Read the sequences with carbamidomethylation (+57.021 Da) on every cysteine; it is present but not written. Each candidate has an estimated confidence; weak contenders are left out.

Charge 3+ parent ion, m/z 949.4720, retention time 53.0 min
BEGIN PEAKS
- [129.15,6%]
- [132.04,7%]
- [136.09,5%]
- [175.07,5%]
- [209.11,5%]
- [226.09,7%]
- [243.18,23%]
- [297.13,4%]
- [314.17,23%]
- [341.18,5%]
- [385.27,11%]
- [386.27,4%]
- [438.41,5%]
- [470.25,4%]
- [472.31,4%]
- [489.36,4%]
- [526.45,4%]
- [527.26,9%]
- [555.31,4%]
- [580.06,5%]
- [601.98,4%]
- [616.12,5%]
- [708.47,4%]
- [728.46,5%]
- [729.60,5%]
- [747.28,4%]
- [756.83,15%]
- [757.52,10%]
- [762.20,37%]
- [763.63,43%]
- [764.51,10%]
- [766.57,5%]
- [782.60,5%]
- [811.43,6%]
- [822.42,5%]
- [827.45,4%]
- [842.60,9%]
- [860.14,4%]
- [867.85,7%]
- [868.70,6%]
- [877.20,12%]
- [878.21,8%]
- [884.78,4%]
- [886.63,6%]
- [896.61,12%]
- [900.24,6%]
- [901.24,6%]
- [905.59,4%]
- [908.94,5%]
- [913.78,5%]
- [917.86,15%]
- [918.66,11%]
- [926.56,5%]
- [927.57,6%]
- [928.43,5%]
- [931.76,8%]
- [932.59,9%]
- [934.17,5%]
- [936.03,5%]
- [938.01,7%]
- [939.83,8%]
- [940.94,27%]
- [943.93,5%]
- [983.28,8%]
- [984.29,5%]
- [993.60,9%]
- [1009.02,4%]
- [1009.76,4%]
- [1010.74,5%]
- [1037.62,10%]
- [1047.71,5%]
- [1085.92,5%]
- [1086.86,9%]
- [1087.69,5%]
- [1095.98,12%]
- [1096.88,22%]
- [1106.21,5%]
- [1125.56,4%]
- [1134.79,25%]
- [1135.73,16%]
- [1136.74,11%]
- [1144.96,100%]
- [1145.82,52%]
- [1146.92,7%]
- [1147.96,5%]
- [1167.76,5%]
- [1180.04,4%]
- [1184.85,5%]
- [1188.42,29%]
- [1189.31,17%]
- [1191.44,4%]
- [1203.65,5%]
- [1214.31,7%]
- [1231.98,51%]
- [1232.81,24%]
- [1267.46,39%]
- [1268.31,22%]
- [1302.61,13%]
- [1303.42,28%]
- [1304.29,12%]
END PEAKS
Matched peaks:
1144.96	y22^2
1231.98	y24^2
763.63	y22^3
1267.46	y25^2
762.20	y15^2
1188.42	y23^2
314.17	b3
243.18	b2
1302.61	y26^2
1095.98	y21^2
896.61	y9
385.27	b4
932.59	y18^2
527.26	y5
993.60	y10-18
983.28	y19^2
175.07	y1
1167.76	y11
782.60	y8
1047.71	y20^2
297.13	b3-17
386.27	b4 13C
472.31	b5
What it could be: {"NQAASSPPETELVPSGNRDNIAAPPGTR": "almost certain, 99%"}
Theoretical neutral mass: 2845.3955 Da; Mass error: -0.5 ppm; Share of listed intensity explained: 41%; Precursor neutral mass: 2845.394 Da; Residues the ladder does not order: N1-Q2, E11-V13, P14-N17, R18-D19, I21-A23, P24-T27

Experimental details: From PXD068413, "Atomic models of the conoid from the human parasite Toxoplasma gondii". Sample: Toxoplasma gondii. The proteins were cleaved with trypsin. The instrument was Orbitrap Eclipse. Fragments were measured at unit resolution, so match them within 0.5 m/z.